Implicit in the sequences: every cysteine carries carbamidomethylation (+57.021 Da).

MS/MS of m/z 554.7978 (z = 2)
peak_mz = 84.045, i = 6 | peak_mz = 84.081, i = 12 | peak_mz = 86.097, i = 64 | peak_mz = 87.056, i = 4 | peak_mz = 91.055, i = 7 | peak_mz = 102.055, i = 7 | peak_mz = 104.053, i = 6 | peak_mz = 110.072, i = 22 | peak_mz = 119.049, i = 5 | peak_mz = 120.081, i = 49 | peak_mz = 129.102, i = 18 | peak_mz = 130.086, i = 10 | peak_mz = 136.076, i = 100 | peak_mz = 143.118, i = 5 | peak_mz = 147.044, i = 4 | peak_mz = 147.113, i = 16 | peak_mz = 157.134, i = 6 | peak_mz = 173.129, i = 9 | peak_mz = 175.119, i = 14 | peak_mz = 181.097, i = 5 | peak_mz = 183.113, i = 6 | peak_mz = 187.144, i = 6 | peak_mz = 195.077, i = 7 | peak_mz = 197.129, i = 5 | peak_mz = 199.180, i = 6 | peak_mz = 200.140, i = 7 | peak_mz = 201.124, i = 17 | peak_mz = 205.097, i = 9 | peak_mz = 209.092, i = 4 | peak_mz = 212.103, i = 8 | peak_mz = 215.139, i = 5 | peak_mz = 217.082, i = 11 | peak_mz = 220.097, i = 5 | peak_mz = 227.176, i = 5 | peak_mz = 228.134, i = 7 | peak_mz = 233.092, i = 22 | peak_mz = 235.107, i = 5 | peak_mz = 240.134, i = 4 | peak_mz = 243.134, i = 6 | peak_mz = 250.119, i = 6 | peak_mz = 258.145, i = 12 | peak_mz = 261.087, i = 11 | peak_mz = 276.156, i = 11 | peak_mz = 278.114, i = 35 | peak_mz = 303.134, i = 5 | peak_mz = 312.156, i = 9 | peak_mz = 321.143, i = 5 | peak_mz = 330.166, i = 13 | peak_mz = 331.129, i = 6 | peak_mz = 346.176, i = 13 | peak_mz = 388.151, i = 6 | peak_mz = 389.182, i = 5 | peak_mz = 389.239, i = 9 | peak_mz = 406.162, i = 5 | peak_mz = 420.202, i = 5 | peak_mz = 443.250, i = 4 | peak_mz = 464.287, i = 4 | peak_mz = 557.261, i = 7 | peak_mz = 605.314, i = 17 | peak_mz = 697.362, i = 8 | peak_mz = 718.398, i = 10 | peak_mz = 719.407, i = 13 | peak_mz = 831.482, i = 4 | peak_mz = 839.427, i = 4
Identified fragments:
136.076 → Imm-Y
86.097 → Imm-L/I
278.114 → b_2+
129.102 → y_1-H2O+
605.314 → y_5+
201.124 → int. IS
147.113 → y_1+
330.166 → int. ISE
84.081 → Imm-K-NH3
258.145 → y_2-H2O+
261.087 → b_2-NH3+
276.156 → y_2+
217.082 → int. SE
718.398 → y_6+
130.086 → y_1-NH3+
173.129 → int. IS-CO
389.239 → y_3+
312.156 → int. ISE-H2O
200.140 → int. NI-CO
102.055 → Imm-E
228.134 → int. NI
243.134 → int. EI
84.045 → Imm-E-H2O
199.180 → int. II-CO
183.113 → int. IS-H2O
250.119 → a_2+
215.139 → int. EI-CO
227.176 → int. II
831.482 → y_7+
443.250 → int. IISE
87.056 → Imm-N
Possible sequences:
#1 YNIISEIEK	99%
PTMs: none
Formula: C50H81N11O17
Precursor error: -0.1 ppm
Intensity explained: 62%
Bonds covered: 6 of 8
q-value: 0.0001
Residues the ladder does not order: Y1-N2, S5-E6

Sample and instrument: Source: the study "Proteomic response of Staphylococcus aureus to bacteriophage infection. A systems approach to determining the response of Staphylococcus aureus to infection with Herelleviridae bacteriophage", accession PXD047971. Organism of origin: Staphylococcus aureus. Experimental condition: strain: SA191REV (sequence type 239); material: cells; medium: LB. The proteins were cleaved with trypsin. The experiment used Q Exactive HF as its mass spectrometer.